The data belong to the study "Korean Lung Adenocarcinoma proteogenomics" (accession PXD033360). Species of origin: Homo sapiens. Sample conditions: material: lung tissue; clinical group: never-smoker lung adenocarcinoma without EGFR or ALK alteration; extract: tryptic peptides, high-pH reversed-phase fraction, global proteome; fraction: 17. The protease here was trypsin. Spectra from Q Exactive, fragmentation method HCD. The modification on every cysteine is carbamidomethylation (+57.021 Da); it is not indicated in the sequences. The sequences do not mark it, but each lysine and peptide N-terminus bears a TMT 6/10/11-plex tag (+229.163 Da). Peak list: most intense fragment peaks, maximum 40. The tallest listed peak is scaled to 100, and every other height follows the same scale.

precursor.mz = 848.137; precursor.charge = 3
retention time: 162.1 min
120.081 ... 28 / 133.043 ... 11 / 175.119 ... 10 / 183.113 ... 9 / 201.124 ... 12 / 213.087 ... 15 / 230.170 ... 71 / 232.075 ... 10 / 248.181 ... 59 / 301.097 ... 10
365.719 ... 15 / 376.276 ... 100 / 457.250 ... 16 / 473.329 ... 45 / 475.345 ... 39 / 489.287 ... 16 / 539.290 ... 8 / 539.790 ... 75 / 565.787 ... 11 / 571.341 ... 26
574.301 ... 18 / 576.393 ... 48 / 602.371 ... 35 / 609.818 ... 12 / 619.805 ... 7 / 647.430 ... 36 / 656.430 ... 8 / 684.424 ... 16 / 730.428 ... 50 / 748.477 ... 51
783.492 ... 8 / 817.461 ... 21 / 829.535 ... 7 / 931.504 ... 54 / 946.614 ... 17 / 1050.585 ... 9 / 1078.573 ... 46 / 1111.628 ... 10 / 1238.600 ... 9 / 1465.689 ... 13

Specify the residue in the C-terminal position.
K = lysine.

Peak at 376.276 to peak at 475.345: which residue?
The spacing comes out at 99.069. That corresponds to valine (V), residue mass 99.068.

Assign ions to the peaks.
120.08 is imm. F, 133.04 is imm. C(cam), 183.11 is internal-SL-H2O, 201.12 is internal-SL, 230.17 is whole tag, 232.08 is internal-CA, 376.28 is y1, 475.35 is y2, 489.29 is b3, 576.39 is y3, 602.37 is b4, 647.43 is y4, 730.43 is b5, 748.48 is y5, 817.46 is b6, 829.54 is y6-H2O, 931.50 is b7, 946.61 is y7, 1050.59 is a8, 1078.57 is b8, 1238.60 is b9, 1465.69 is b12-H2O

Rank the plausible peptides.
TGTLQSNFCASSLVVTATVK (confidence 99%)

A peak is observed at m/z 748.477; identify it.
The peak at m/z 748.477 is assigned to y5, which represents the last 5 residues (TATVK), charge 1+.